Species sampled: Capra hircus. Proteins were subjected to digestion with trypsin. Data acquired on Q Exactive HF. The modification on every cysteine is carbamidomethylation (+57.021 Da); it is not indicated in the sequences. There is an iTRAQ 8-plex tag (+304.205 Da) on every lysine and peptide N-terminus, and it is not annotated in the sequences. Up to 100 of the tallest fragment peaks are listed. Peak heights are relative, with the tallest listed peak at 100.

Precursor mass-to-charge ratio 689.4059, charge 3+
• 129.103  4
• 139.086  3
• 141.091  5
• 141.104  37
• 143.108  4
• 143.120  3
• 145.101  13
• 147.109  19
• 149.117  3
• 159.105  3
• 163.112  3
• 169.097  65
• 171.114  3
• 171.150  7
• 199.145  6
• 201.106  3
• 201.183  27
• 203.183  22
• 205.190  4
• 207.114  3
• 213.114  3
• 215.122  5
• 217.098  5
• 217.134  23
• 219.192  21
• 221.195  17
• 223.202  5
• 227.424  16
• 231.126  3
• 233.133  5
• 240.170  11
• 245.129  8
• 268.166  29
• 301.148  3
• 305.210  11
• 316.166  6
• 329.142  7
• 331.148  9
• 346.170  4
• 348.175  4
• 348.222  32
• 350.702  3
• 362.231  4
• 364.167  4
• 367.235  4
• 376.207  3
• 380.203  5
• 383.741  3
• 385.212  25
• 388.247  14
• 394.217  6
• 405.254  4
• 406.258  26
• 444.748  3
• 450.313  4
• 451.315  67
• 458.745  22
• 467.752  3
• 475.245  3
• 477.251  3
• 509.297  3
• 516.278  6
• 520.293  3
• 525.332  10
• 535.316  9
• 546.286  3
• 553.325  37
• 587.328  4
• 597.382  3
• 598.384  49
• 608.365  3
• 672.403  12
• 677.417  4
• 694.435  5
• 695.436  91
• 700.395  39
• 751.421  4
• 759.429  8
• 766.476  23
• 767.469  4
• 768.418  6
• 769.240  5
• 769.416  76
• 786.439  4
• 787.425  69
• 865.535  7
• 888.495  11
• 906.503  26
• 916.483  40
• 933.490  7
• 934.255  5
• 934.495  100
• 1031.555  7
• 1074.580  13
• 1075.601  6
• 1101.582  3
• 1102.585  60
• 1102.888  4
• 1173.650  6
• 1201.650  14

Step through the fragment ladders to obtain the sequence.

The precursor m/z of 689.4059 at charge 3+ translates to a neutral mass of 2065.196 Da.

For the y series, read from the C-terminus and start from water plus a proton (19.018):
y1 451.315: +432.297 = K(+304.21)
y2 598.384: +147.069 = F
y3 695.436: +97.052 = P
y4 766.476: +71.040 = A
y5 865.535: +99.059 = V
Delta mass, final y ion to intact peptide (MH+): 1200.67 = residues not identified by this step

b-ion series, N-terminus onward, starting at 1.007 (a proton):
b1 406.258: +405.251 = T with the terminal +304.21
b2 553.325: +147.067 = F
b3 700.395: +147.070 = F
b4 787.425: +87.030 = S
b5 934.495: +147.070 = F
b6 1031.555: +97.060 = P
b7 1102.585: +71.030 = A
b8 1201.650: +99.065 = V

It matches TFFSFPAVVAPFK, which is 2065.186 Da by calculation.

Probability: 90%
Peak assignments: PA internal (169.097), FP-CO internal (217.134), FP internal (245.129), PAV internal (268.166), cleaved tag (305.210), FPA internal (316.166), y3^2 (348.222), PAVV internal (367.235), y4^2 (383.741), b1 (406.258), y1 (451.315), a2 (525.332), b2-H2O (535.316), b2 (553.325), y2 (598.384), a3 (672.403), y3 (695.436), b3 (700.395), a4 (759.429), y4 (766.476), b4-H2O (769.416), b4 (787.425), y5 (865.535), a5 (906.503), b5-H2O (916.483), b5 (934.495), b6 (1031.555), b7 (1102.585), a8 (1173.650), b8 (1201.650)